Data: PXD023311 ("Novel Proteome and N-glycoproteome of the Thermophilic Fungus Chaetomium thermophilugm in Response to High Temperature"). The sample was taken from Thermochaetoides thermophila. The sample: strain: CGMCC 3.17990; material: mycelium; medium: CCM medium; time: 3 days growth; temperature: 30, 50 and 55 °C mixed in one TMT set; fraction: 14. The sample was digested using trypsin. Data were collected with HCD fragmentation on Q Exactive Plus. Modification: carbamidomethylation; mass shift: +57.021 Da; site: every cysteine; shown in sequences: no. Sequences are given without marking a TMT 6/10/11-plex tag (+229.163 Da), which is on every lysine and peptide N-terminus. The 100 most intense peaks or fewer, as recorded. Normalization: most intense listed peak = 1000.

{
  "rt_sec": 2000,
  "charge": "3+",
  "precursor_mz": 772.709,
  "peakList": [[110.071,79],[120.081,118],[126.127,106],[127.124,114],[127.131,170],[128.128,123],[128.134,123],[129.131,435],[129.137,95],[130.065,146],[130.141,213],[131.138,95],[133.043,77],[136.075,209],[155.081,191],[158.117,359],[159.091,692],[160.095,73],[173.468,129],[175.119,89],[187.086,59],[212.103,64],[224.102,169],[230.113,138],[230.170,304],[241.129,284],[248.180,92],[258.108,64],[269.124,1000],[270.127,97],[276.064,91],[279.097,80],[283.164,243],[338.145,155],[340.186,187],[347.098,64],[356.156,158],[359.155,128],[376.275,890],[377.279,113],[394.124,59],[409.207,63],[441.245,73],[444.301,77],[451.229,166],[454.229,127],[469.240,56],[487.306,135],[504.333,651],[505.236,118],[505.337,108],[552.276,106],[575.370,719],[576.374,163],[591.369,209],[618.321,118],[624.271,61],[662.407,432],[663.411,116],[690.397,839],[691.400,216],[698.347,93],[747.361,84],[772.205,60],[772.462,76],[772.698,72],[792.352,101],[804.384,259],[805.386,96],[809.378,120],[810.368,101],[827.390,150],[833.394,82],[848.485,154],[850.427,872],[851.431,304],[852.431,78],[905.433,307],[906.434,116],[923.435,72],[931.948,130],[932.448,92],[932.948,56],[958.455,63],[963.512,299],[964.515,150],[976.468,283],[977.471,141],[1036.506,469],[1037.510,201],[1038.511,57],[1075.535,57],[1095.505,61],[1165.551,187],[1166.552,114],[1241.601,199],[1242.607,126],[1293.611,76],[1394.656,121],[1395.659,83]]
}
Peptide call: TIFAWDYDVATGELSNER - 0.90
Calculated mass: 2315.1273 Da
Intensity explained: 36%
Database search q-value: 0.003
Order not shown by the fragments: T1-I2, Y7-D8, S15-E17
Matched peaks: 159.091 -> Imm-W, 129.131 -> reporter ion, 662.407 -> b4, 905.433 -> y8, 230.170 -> whole tag, 963.512 -> b6, 976.468 -> y9, 804.384 -> y7, 130.141 -> reporter ion, 591.369 -> b3, 136.075 -> Imm-Y, 1241.601 -> b8, 127.131 -> reporter ion, 848.485 -> b5, 964.515 -> b6 iso1, 977.471 -> y9 iso1, 230.113 -> int. ATG, 359.155 -> int. ATGE, 1242.607 -> b8 iso1, 128.134 -> reporter ion, 128.128 -> reporter ion, 120.081 -> Imm-F, 618.321 -> y5, 505.236 -> y4, 663.411 -> b4 iso1, 906.434 -> y8 iso1, 127.124 -> reporter ion, 126.127 -> reporter ion, 805.386 -> y7 iso1, 131.138 -> reporter ion, 129.137 -> reporter ion, 175.119 -> y1, 747.361 -> y6, 444.301 -> b2, 160.095 -> Imm-W iso1, 212.103 -> int. ATG-18, 958.455 -> y9-18, 394.124 -> int. DYD, 1075.535 -> y10